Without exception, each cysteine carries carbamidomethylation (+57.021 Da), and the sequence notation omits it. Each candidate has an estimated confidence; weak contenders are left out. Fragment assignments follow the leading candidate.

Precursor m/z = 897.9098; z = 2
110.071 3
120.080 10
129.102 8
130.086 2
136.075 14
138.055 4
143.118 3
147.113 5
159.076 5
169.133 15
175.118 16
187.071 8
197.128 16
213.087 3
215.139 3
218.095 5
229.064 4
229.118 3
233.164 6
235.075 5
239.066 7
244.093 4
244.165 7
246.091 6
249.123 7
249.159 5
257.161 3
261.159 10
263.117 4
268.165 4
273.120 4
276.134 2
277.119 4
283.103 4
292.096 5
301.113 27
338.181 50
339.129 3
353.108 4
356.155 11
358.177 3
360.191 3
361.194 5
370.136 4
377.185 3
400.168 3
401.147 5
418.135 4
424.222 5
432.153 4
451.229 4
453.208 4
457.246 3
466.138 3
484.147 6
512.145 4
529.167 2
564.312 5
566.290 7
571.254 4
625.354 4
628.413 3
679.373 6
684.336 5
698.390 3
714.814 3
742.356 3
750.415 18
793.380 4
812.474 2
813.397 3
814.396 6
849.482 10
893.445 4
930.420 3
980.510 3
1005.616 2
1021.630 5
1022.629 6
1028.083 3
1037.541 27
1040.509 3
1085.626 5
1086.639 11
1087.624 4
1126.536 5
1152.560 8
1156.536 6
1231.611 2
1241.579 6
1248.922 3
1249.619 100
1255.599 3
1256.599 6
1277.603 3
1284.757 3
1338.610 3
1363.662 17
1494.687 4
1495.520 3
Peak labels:
  136.08 Imm-Y
  159.08 a2
  175.12 y1
  187.07 b2
  213.09 int. PD
  218.10 int. NM-CO
  229.12 int. LD
  244.09 int. EN
  246.09 int. NM
  273.12 a3
  283.10 b3-H2O
  301.11 b3
  338.18 y2
  401.15 int. PDGM
  432.15 b4
  453.21 y3
  529.17 b5-NH3
  566.29 y4
  571.25 int. PDGMVA
  679.37 y5
  750.42 y6
  849.48 y7
  980.51 y8
  1037.54 y9
  1152.56 y10
  1231.61 y11-H2O
  1249.62 y11
  1363.66 y12
  1494.69 y13
Best match: GENMNPDGMVALLDYR - almost certain
Modifications: none
Elemental formula: C75H119N21O26S2
Calculated monoisotopic mass: 1793.8077 Da
Precursor error: -1.5 ppm
Share of listed intensity explained: 52%
Bonds covered: 14 of 15
Protein: Translationally-controlled tumor protein (TPT1, P13693)
Location: 137-152
Observed mass: 1793.805 Da
Residues whose order the peaks leave open: G1-E2

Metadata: Species of origin: Homo sapiens. Sample conditions: clinical group: histologically normal; time: adult; material: B cells; extract: basic reversed-phase peptide fractionation; method: basic reversed-phase fractionation, LTQ Orbitrap Elite; fraction: 12. Frag. method: HCD.